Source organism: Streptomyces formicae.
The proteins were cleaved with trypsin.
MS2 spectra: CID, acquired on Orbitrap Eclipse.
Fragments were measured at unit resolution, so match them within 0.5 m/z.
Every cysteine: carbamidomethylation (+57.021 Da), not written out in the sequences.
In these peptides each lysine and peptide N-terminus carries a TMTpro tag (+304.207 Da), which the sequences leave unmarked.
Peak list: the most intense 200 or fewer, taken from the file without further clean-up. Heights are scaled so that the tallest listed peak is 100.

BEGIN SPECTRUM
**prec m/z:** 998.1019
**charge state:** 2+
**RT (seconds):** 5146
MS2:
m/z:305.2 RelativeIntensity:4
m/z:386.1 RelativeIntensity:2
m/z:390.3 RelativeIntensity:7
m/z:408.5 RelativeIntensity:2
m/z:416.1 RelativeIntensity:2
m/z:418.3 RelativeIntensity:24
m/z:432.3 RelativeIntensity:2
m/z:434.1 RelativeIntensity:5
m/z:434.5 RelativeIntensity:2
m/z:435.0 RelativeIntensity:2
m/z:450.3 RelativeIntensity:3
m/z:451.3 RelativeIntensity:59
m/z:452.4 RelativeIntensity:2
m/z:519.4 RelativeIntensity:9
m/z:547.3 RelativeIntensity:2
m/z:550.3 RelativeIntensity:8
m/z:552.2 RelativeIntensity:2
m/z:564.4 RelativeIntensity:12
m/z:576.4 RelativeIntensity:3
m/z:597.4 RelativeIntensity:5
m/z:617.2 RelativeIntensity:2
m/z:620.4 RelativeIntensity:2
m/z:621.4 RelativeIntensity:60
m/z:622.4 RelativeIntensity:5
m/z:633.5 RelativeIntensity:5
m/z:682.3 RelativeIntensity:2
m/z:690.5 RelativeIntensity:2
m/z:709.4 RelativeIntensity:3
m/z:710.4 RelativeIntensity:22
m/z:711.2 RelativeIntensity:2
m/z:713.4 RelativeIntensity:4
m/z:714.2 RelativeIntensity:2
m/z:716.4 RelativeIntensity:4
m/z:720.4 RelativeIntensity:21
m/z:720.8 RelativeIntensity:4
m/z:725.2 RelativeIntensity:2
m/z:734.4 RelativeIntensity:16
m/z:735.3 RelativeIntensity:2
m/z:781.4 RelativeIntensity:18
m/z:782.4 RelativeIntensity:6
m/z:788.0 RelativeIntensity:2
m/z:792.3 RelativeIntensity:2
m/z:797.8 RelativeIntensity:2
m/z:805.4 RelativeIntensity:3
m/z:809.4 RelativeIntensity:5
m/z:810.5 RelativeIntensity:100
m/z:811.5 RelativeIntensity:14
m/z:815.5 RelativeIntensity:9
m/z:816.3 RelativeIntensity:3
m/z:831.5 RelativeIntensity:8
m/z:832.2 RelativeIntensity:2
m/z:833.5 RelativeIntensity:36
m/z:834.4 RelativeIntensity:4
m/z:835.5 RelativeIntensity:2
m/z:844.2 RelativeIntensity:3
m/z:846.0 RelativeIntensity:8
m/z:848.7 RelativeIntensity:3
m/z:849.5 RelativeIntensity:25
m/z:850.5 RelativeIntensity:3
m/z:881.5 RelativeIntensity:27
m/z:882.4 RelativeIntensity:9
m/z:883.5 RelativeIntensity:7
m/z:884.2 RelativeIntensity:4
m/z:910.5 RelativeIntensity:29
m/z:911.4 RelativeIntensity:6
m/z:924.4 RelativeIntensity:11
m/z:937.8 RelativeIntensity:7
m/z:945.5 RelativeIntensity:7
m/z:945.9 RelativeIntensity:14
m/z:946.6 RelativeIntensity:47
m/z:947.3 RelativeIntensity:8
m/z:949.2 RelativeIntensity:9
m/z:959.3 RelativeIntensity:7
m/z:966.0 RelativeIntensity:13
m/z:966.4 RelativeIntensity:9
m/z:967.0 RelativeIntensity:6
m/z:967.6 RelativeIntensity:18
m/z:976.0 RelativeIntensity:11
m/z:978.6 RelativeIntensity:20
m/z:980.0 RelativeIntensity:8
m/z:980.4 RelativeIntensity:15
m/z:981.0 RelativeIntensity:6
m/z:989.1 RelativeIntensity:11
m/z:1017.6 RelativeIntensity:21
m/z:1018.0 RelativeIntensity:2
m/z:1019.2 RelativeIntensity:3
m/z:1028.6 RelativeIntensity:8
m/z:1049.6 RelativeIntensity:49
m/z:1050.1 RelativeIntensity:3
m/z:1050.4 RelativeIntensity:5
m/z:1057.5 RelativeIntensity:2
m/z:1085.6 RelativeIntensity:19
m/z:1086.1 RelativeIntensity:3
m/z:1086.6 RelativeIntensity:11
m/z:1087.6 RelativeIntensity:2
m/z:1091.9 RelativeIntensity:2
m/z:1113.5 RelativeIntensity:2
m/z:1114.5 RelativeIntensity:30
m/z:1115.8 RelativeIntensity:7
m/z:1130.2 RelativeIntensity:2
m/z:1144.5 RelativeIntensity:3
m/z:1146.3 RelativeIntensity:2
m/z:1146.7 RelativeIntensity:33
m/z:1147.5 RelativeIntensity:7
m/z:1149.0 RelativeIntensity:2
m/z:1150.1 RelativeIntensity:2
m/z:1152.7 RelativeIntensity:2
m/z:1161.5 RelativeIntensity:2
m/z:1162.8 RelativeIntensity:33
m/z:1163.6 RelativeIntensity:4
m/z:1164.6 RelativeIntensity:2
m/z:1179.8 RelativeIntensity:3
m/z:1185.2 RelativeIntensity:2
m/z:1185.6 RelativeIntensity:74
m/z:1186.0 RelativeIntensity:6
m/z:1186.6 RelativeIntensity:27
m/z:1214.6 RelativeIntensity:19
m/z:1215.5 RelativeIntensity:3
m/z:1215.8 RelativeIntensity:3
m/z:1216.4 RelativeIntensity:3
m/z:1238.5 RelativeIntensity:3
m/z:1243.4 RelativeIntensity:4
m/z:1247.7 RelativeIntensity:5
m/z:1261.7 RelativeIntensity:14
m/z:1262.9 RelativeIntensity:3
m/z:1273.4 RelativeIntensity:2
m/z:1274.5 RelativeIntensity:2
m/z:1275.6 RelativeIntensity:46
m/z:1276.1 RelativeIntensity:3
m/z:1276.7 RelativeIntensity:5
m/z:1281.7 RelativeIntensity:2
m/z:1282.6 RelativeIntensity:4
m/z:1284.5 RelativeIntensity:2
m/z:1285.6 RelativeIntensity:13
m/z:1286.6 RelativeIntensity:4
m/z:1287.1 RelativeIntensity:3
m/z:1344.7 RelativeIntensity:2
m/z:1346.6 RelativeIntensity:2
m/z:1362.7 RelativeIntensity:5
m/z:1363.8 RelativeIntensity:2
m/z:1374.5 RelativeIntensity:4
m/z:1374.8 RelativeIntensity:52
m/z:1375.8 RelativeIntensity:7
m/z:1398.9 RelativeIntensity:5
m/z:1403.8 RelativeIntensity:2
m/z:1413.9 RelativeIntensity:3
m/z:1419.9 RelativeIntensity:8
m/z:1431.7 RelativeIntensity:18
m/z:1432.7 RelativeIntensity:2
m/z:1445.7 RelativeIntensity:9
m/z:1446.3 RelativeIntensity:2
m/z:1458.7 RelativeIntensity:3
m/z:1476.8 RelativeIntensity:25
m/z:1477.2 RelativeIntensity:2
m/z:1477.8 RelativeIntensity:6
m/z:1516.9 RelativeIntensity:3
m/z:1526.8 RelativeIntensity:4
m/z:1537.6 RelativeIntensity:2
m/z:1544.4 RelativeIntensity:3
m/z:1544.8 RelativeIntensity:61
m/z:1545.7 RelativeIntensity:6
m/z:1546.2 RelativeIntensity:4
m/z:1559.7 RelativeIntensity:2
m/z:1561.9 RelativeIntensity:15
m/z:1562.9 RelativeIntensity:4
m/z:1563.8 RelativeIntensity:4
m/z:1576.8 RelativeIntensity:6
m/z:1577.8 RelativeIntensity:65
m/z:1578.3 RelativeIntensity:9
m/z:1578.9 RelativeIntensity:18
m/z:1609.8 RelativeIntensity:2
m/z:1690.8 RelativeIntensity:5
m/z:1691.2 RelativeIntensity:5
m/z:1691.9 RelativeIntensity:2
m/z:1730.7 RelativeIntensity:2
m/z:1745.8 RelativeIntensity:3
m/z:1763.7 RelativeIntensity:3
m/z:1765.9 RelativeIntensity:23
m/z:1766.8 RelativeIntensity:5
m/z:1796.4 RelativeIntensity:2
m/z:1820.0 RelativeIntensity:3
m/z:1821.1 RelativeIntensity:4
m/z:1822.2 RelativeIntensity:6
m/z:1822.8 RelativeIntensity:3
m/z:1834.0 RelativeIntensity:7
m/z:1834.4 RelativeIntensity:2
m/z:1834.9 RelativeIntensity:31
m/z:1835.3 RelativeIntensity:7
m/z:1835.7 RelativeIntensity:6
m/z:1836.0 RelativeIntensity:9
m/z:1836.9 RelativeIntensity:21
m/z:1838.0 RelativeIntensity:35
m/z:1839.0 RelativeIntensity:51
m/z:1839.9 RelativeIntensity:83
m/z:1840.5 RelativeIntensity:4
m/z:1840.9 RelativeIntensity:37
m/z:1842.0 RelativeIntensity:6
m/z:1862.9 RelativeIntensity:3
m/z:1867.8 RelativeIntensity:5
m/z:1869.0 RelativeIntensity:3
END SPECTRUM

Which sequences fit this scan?
LTGGTVIAEEVGLK
Match confidence: very high, 99%

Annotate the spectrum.
390.3 a1, 418.3 b1, 451.3 y1, 452.4 y1 13C, 519.4 b2, 564.4 y2, 576.4 b3, 621.4 y3, 622.4 y3 13C, 633.5 b4, 710.4 y11 2+, 716.4 b5-H2O, 720.4 y4, 734.4 b5, 735.3 b5 13C, 805.4 a6, 815.5 b6-H2O, 816.3 b6-H2O 13C, 831.5 y5-H2O, 833.5 b6, 834.4 b6 13C, 849.5 y5, 850.5 y5 13C, 946.6 b7, 978.6 y6, 989.1 precursor-H2O 2+, 1017.6 b8, 1049.6 y7, 1146.7 b9, 1147.5 b9 13C, 1162.8 y8, 1163.6 y8 13C, 1247.7 a10, 1261.7 y9, 1275.6 b10, 1374.8 b11, 1375.8 b11 13C, 1419.9 y11, 1431.7 b12, 1432.7 b12 13C, 1476.8 y12, 1516.9 a13, 1526.8 b13-H2O, 1544.8 b13, 1545.7 b13 13C, 1577.8 y13

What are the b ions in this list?
b1, b2, b3, b4, b5, b6, b7, b8, b9, b10, b11, b12 and b13.

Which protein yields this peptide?
Chaperonin GroEL (groEL, A0A291QDT9), residues 295 to 308.

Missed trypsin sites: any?
No site was missed.